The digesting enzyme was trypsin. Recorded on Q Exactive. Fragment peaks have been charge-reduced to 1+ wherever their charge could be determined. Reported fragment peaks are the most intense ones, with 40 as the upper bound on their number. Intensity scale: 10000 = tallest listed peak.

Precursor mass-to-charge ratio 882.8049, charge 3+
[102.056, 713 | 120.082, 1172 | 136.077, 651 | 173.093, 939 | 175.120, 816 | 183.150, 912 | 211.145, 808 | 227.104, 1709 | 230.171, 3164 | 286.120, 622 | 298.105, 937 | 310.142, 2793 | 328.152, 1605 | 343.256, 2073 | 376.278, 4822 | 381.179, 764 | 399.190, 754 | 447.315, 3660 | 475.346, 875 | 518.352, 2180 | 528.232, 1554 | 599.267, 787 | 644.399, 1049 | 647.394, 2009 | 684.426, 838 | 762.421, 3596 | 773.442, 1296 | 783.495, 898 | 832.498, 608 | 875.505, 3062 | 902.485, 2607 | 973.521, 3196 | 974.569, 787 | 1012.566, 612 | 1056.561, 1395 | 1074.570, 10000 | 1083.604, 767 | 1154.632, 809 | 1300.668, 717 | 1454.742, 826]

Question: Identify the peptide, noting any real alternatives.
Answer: (tmt)-LPGFEEATPETAEAVLDEAAK(tmt)
Posterior probability: 0.99
Not ruled out: none in contention

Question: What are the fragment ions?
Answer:
102.06	immonium E
120.08	immonium F
173.09	AT internal
227.10	PE internal
230.17	intact tag
310.14	TPE-18 internal
328.15	TPE internal
343.26	b1
376.28	y1
399.19	EATP internal
447.32	y2
518.35	y3
528.23	PETAE internal
599.27	PETAEA internal
644.40	b4
647.39	y4
762.42	y5
773.44	b5
875.51	y6
902.49	b6
973.52	b7
974.57	y7
1056.56	b8-18
1074.57	b8
1300.67	b10
1454.74	b12-18

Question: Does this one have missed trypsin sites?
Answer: No missed sites.

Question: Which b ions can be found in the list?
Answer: b1, b4, b5, b6, b7, b8 and b10.

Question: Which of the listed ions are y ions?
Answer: y1, y2, y3, y4, y5, y6 and y7.

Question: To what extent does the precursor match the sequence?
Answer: The computed m/z is 882.8020; the error is therefore +3.3 ppm.